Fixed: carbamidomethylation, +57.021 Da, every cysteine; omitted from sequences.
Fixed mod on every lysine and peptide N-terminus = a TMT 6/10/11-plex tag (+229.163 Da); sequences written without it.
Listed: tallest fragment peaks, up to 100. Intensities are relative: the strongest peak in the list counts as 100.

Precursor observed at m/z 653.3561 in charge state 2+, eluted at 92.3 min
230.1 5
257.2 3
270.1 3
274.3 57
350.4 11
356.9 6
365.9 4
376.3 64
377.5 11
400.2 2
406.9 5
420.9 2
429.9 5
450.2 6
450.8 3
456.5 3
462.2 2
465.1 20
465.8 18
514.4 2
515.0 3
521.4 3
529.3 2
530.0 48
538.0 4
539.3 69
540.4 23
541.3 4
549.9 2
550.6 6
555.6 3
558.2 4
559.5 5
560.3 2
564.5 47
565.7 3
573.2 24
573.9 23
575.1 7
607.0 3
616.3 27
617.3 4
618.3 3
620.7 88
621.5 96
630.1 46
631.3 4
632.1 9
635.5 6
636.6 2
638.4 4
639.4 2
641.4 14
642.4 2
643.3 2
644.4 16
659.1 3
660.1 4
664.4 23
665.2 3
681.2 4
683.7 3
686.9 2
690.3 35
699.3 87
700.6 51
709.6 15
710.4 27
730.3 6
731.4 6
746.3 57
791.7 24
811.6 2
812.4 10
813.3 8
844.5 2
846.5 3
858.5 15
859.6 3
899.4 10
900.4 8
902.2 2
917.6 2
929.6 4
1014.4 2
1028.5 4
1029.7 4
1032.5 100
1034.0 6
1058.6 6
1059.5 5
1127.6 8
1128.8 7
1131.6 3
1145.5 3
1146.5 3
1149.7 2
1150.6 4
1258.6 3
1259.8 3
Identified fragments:
274.3,y2
616.3,y6
731.4,y7
844.5,y8
462.2,b2
690.3,b4
846.5,b6
917.6,b7
1032.5,b8
1131.6,b9
257.2,y2-NH3
899.4,b7-H2O
644.4,prec-H2O^2
617.3,y6 13C
Possible peptides:
1. TMLDGVADVR (99%)
Modifications: only the fixed ones
Mass error: +1.2 ppm
Intensity explained: 19%
Observed mass: 1304.698 Da
Stretches of unproven order: T1-M2, G5-V6

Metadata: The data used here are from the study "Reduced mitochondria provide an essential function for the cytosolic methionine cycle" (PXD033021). Species of origin: Paratrimastix pyriformis. Experimental condition: material: cells; tmt channels: differential centrifugation subcellular fractions (LOPIT). The digesting enzyme was trypsin. Spectra from Orbitrap Fusion, fragmentation method CID. Fragment masses are of low resolution, good to about 0.5 m/z.